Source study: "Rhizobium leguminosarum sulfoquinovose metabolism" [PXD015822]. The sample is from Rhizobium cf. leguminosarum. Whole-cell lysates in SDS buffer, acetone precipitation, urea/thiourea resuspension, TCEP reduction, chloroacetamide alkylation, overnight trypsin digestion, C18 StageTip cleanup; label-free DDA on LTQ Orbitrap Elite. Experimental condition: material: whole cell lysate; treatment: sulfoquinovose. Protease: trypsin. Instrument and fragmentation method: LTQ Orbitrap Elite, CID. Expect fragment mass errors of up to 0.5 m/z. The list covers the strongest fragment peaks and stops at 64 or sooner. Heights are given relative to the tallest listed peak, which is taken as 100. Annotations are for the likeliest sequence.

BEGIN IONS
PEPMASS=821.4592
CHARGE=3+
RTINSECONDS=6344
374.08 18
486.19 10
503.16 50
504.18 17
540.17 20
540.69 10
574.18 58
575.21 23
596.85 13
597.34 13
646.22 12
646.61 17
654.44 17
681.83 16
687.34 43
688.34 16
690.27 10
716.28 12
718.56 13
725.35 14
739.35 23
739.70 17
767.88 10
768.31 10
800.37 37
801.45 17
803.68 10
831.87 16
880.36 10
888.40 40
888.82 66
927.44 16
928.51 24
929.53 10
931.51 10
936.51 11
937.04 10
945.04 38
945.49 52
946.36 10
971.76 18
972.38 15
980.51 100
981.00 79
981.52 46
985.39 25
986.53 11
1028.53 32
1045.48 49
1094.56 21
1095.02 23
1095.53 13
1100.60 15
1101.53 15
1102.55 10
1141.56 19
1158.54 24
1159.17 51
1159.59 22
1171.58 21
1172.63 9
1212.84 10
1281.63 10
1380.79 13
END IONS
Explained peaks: y3 at 374.08, y4-NH3 at 486.19, y4 at 503.16, y4 13C at 504.18, b10^2 at 540.17, y5 at 574.18, y5 13C at 575.21, b11^2 at 596.85, b12^2 at 646.61, b13^2 at 681.83, y6 at 687.34, y6 13C at 688.34, b14^2 at 739.35, b15^2 at 767.88, y7 at 800.37, y7 13C at 801.45, b17^2 at 831.87, b18^2 at 888.82, y9 at 928.51, y9 13C at 929.53, b19^2 at 945.49, b9 or b20^2 at 980.51, y10 at 985.39, y10 13C at 986.53, b21^2 at 1045.48, b22^2 at 1095.02, y11 at 1100.60, b23^2 at 1158.54, y12 at 1171.58, y12 13C at 1172.63
Top hit: IRDVDPVANVLVADGGAILAEVQK
Certainty: 99%
Alternatives: -
Elemental formula: C108H184N30O35
Monoisotopic mass: 2461.3540 Da
Intensity explained: 56%
Precursor neutral mass: 2461.356 Da